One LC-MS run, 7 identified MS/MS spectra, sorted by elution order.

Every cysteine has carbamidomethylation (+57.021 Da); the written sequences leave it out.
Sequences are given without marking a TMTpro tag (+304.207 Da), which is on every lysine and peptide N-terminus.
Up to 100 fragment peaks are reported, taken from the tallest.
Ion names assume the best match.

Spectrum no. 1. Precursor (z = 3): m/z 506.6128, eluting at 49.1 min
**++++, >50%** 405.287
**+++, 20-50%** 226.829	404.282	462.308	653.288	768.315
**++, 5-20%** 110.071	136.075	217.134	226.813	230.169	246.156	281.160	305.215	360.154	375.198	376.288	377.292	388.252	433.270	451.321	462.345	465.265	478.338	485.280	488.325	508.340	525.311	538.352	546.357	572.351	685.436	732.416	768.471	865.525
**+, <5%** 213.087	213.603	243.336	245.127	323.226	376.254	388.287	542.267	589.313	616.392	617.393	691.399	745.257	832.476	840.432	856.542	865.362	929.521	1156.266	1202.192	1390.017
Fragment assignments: 572.35 y5; 685.44 y6; 832.48 y7; 929.52 y8; 465.27 y8^2+; 589.31 b2; 768.47 y7-64; 865.53 y8-64; 525.31 b2-64; 485.28 p-64^3+; 110.07 immonium H; 305.22 tag ion
Assignment: M[Oxidation]HPM[Oxidation]LNIAVR, very likely, 90%
Mods: oxidation on M1 and oxidation on M4

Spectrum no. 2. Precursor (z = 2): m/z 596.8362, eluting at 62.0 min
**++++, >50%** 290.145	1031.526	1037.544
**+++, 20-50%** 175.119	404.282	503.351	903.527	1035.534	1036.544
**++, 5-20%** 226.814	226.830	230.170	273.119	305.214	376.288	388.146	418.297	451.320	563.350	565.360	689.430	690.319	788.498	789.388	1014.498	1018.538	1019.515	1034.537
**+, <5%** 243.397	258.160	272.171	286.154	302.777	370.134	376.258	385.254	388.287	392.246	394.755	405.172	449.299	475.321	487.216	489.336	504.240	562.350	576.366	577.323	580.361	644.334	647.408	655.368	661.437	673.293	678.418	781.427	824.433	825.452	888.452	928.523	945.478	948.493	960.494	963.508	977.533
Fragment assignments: 175.12 y1; 290.15 y2; 405.17 y3; 504.24 y4; 690.32 y5; 789.39 y6; 404.28 b1; 503.35 b2; 689.43 b3; 788.50 b4; 903.53 b5; 273.12 y2-17; 388.15 y3-17; 487.22 y4-17; 673.29 y5-17; 376.29 a1; 661.44 a3; 258.16 VW-28 internal; 286.15 VW internal; 305.21 tag ion
Assignment: VVWVDDR, near certain, 99%
Mods: only the fixed ones

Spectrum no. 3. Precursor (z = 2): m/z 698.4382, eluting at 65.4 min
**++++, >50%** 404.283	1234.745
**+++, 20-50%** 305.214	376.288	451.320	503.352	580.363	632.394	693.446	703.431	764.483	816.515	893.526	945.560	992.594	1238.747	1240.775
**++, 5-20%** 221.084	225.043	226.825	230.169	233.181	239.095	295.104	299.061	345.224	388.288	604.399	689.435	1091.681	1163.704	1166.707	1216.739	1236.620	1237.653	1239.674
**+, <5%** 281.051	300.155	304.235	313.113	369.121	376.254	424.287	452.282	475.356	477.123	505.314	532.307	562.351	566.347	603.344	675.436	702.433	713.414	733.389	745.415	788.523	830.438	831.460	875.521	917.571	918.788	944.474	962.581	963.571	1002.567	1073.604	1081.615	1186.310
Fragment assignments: 451.32 y1; 580.36 y2; 693.45 y3; 764.48 y4; 893.53 y5; 992.59 y6; 404.28 b1; 503.35 b2; 632.39 b3; 703.43 b4; 816.52 b5; 945.56 b6; 562.35 y2-18; 675.44 y3-18; 875.52 y5-18; 376.29 a1; 475.36 a2; 604.40 a3; 788.52 a5; 689.44 p-18^2+; 300.16 VEA internal; 305.21 tag ion
Assignment: VVEALEK, near certain, 99%
Mods: only the fixed ones

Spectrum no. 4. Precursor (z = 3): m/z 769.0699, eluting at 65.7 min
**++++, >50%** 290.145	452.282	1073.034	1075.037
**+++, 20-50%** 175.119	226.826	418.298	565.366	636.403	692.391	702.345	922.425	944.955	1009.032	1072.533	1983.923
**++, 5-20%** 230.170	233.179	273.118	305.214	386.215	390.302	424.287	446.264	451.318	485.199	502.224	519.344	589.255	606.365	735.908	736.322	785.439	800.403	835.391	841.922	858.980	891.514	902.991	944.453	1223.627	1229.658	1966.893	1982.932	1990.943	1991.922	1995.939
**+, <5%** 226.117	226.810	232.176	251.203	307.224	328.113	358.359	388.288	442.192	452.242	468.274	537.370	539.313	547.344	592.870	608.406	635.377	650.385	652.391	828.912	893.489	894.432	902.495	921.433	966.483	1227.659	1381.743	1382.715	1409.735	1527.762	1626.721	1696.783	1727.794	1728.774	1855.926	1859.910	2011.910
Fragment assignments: 175.12 y1; 290.15 y2; 502.22 y4; 589.26 y5; 736.32 y6; 835.39 y7; 922.43 y8; 944.45 y14^2+; 418.30 b1; 519.34 b2; 650.39 b3; 606.37 b5^2+; 692.39 b7^2+; 735.91 b8^2+; 785.44 b9^2+; 858.98 b10^2+; 902.50 b11^2+; 273.12 y2-17; 485.20 y4-17; 893.49 b11-18^2+; 390.30 a1; 328.11 PDD internal; 305.21 tag ion; 902.99 b11^2+ isotope
Assignment: LTMEKGDSVFSPDDR, near certain, 99%
Mods: only the fixed ones

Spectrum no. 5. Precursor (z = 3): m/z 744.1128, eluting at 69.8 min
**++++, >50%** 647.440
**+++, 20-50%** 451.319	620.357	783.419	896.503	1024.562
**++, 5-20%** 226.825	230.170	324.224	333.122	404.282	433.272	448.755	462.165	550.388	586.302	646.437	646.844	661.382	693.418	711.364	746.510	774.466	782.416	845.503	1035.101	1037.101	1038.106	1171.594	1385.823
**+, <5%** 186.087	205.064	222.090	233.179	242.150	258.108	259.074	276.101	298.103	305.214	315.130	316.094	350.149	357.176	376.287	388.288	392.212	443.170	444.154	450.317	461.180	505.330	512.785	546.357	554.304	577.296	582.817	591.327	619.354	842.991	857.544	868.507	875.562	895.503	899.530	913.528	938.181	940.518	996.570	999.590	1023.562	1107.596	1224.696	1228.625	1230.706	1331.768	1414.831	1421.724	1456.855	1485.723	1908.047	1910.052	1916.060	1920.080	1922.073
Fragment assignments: 451.32 y1; 1385.82 y6; 693.42 y6^2+; 1456.86 y7; 842.99 y9^2+; 899.53 y10^2+; 433.27 b1; 546.36 b2; 661.38 b3; 774.47 b4; 845.50 b5; 305.21 tag ion
Assignment: QIDLAPEEFKK, very likely, 90%
Mods: only the fixed ones
Looks chimeric with: VTDYLQM[Oxidation]GQEVPVK (3+, m/z 744.41): 505.33 b2; 550.39 y2; 620.36 b3; 647.44 y3; 746.51 y4; 783.42 b4; 896.50 b5; 1024.56 b6; 1171.59 b7; 1228.63 b8; 1485.72 b10

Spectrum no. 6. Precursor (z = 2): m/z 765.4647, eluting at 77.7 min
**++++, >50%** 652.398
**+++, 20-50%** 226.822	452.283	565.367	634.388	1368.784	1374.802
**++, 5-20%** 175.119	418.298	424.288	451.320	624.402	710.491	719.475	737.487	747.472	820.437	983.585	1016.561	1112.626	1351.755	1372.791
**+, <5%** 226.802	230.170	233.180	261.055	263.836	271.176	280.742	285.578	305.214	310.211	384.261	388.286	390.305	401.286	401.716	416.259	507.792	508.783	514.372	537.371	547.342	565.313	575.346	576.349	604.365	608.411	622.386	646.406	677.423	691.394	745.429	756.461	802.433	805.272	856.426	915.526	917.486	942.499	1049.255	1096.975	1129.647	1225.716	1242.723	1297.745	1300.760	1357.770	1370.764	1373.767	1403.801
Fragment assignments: 175.12 y1; 401.29 y3; 514.37 y4; 710.49 y6; 983.59 y9; 1112.63 y10; 418.30 b1; 547.34 b2; 604.37 b3; 691.39 b4; 820.44 b5; 917.49 b6; 1016.56 b7; 1129.65 b8; 1242.72 b9; 271.18 y2-17; 384.26 y3-17; 390.31 a1; 756.46 p-18^2+; 305.21 tag ion
Assignment: LEGSEPVILLR, near certain, 99%
Mods: only the fixed ones

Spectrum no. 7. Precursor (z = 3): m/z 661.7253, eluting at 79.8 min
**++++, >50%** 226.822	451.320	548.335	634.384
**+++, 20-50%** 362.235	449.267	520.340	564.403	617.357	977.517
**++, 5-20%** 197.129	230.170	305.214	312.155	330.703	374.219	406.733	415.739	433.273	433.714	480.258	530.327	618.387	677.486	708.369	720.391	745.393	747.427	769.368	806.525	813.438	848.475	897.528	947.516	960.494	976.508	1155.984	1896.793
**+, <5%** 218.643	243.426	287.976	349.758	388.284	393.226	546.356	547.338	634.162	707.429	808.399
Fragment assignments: 451.32 y1; 564.40 y2; 677.49 y3; 806.53 y4; 433.27 b1; 546.36 b2; 747.43 b4; 848.48 b5; 977.52 b6; 960.49 b6-17; 305.21 tag ion
Assignment: QLNSTEISELIK, near certain, 99%
Mods: only the fixed ones

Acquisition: Digest: trypsin. Mass spectrometer used: Orbitrap Fusion Lumos.